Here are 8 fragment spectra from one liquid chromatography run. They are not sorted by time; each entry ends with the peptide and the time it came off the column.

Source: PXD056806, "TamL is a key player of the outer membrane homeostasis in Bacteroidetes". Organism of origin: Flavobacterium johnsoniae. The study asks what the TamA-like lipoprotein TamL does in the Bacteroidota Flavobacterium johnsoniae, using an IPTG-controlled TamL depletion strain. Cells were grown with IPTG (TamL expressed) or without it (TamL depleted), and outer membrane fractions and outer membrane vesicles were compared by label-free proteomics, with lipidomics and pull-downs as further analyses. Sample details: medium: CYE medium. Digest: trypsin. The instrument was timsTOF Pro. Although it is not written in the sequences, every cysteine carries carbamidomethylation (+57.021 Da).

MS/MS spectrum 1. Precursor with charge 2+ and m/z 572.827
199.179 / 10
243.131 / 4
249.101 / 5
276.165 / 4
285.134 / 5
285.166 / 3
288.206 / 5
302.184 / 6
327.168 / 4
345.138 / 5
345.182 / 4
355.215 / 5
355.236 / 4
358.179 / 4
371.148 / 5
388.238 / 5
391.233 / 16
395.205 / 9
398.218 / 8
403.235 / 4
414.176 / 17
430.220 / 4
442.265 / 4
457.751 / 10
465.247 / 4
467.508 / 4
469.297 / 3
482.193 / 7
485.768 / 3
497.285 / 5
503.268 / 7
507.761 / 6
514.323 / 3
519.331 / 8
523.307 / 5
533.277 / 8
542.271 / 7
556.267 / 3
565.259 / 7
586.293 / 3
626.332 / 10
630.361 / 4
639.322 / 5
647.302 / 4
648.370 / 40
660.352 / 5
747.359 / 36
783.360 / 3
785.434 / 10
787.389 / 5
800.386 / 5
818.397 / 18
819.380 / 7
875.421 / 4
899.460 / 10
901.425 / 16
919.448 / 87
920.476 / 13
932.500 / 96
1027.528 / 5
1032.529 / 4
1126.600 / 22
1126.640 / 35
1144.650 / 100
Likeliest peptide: VLFHEKPFK
Confidence: secure, 99%
Fragment ions: y3 = 391.233; int(HEK) = 395.205; int(LFH) = 398.218; int(FHE) = 414.176; y7-H2O++ = 457.751; b4 = 497.285; y4 = 519.331; int(FHEK) = 542.271; b5 = 626.332; y5-H2O = 630.361; y5 = 648.370; y6 = 785.434; y7 = 932.500; prec = 1144.650
Probably mixed in: IITATNEDLR (2+), giving y6 = 747.359; y7 = 818.397; y8 = 919.448; y9 = 1032.529
tR = 29.4 min

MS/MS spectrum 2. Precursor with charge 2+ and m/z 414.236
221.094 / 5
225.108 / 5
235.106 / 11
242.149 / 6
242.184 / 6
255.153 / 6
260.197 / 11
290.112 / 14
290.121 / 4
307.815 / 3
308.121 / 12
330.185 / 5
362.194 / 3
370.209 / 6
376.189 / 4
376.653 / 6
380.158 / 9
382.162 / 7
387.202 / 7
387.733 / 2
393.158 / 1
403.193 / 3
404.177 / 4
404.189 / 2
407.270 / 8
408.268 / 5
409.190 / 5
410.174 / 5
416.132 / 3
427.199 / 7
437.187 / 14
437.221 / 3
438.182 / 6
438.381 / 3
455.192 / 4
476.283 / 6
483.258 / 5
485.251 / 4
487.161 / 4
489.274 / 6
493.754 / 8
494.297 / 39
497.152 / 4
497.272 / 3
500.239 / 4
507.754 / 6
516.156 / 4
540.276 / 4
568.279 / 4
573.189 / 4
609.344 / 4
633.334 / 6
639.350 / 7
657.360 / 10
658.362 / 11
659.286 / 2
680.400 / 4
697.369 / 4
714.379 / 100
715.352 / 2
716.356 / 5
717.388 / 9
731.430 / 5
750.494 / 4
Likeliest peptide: IGYSFIK
Confidence: secure, 99%
Fragment ions: y2-H2O = 242.184; y2 = 260.197; b4-H2O = 403.193; y3 = 407.270; int(GYSF) = 455.192; y4-H2O = 476.283; y4 = 494.297; b5 = 568.279; y5-H2O = 639.350; y5 = 657.360; y6 = 714.379
tR = 50.2 min

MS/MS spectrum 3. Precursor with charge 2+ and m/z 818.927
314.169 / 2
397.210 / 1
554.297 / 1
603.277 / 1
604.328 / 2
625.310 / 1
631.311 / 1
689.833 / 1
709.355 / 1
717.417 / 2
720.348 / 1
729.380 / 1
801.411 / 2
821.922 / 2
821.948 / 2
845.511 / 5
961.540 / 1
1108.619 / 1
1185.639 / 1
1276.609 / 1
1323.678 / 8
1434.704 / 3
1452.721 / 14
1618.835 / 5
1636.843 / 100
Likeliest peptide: AIETDFDKINETLK
Confidence: secure, 99%
Fragment ions: b3 = 314.169; b4-H2O = 397.210; y9++ = 554.297; y5 = 604.328; y6 = 717.417; y7 = 845.511; b11 = 1276.609; y11 = 1323.678; y12-H2O = 1434.704; y12 = 1452.721; prec = 1636.843
tR = 58.4 min

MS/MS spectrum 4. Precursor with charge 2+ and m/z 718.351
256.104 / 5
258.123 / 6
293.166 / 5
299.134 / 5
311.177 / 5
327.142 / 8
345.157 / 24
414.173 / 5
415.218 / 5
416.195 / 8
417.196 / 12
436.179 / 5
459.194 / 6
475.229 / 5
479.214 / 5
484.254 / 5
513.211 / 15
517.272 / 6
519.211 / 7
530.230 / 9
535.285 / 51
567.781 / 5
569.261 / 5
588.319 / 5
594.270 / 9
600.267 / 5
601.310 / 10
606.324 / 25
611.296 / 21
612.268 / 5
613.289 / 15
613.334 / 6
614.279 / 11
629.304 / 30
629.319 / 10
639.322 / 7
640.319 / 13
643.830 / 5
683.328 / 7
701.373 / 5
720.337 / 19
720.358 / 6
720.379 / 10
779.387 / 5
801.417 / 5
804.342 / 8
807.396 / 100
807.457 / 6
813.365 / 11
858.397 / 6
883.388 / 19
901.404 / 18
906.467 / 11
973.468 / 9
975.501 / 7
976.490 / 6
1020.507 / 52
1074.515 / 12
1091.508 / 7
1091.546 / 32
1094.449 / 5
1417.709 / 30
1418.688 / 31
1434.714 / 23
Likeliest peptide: ASWANVSNAPGAYK
Confidence: secure, 99%
Fragment ions: int(WA) = 258.123; b3-H2O = 327.142; b3 = 345.157; b4 = 416.195; int(SWAN) = 459.194; b5-NH3 = 513.211; b5 = 530.230; y5 = 535.285; a6 = 601.310; y6 = 606.324; b6-H2O = 611.296; b6-NH3 = 612.268; b6 = 629.304; y12++ = 639.322; y7 = 720.358; y8 = 807.396; b8-NH3 = 813.365; b9 = 901.404; y9 = 906.467; y10 = 1020.507; y11-NH3 = 1074.515; y11 = 1091.546
tR = 40.9 min

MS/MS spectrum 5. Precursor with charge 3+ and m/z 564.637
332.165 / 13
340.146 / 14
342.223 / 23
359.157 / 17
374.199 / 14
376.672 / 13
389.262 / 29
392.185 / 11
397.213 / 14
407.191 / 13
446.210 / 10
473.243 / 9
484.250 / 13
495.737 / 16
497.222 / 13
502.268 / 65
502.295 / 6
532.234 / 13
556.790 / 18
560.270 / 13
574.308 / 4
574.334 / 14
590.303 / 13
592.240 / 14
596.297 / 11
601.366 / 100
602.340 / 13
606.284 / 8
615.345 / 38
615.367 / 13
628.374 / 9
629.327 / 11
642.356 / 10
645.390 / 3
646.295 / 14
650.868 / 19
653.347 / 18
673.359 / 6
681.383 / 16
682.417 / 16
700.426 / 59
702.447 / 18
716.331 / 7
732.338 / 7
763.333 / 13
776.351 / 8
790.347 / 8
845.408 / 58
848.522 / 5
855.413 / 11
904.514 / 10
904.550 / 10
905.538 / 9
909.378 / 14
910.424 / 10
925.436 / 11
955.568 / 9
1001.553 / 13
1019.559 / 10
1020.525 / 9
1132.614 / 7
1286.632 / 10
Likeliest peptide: DIYAPLDGFVVNAGIK
Confidence: secure, 99%
Fragment ions: b3 = 392.185; y5 = 502.295; b5 = 560.270; y6 = 601.366; y12++ = 615.345; int(PLDGFV) = 629.327; y13-NH3++ = 642.356; y13++ = 650.868; b6 = 673.359; y7 = 700.426; b8 = 845.408; y9 = 904.514; y10-H2O = 1001.553; y10 = 1019.559; y11 = 1132.614; b12-H2O = 1286.632
tR = 79.2 min

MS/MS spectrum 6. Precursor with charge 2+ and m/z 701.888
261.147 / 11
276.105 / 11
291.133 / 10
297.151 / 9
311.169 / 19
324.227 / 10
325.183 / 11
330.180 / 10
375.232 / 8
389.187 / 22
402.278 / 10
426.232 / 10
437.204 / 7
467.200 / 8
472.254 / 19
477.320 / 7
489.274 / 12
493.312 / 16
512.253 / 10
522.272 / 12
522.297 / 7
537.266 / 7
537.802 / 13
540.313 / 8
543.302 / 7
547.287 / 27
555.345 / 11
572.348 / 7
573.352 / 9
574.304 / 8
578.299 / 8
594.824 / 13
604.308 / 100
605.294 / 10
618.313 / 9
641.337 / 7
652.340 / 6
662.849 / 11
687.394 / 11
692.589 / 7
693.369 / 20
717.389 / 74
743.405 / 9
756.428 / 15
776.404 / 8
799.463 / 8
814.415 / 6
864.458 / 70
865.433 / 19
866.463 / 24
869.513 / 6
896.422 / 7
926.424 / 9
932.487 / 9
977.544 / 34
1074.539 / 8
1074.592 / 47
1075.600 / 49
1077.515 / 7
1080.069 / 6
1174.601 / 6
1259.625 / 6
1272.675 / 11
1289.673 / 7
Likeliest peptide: LTNPLFIGGDSIR
Confidence: secure, 99%
Fragment ions: b3-H2O = 311.169; y3 = 375.232; b4 = 426.232; y4-H2O = 472.254; y9++ = 489.274; b5-NH3 = 522.297; y10++ = 537.802; y5 = 547.287; y11++ = 594.824; y6 = 604.308; prec-NH3++ = 693.369; y7 = 717.389; b7 = 799.463; y8 = 864.458; y9 = 977.544; y10 = 1074.592; y10 isotope = 1075.600; y12-NH3 = 1272.675; y12 = 1289.673
tR = 71.9 min

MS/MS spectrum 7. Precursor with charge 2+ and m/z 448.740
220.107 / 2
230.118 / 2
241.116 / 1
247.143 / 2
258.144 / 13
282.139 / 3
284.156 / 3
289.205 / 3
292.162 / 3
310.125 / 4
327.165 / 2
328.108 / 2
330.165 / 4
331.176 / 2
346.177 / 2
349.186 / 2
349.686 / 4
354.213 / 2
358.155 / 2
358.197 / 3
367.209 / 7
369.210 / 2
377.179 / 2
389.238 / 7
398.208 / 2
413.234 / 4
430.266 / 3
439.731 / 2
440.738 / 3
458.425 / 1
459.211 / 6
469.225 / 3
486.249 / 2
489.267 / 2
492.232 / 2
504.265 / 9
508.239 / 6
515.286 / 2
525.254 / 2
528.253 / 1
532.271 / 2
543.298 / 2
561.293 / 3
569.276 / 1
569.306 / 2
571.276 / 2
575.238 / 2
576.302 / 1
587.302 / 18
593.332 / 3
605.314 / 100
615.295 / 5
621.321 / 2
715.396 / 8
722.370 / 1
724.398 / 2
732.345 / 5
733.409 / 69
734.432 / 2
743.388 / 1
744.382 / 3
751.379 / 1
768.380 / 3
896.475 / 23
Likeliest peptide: YKTDLEK
Confidence: secure, 99%
Fragment ions: y2-H2O = 258.144; b2 = 292.162; int(TDL) = 330.165; y6-H2O++ = 358.197; y6++ = 367.209; y3 = 389.238; prec-H2O++ = 439.731; int(TDLE) = 459.211; y4-H2O = 486.249; y4 = 504.265; b4 = 508.239; y5-H2O = 587.302; a5 = 593.332; y5 = 605.314; b5 = 621.321; y6-H2O = 715.396; y6 = 733.409; prec = 896.475
tR = 9.2 min

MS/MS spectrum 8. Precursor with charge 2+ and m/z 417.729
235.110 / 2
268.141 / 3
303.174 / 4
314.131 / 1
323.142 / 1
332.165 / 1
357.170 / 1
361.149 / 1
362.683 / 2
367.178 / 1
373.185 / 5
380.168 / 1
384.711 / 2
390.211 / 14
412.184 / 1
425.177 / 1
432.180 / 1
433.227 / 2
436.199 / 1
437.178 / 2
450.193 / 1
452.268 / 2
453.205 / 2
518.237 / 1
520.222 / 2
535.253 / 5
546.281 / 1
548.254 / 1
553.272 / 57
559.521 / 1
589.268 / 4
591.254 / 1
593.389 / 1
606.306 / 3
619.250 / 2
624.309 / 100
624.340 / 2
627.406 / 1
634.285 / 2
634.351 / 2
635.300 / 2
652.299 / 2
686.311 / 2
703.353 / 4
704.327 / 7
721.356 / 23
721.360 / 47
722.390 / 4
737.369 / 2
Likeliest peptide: IPAYSQR
Confidence: secure, 99%
Fragment ions: y2 = 303.174; y3-NH3 = 373.185; y3 = 390.211; y4 = 553.272; y5 = 624.309; y6-H2O = 703.353; y6 = 721.360
tR = 13.2 min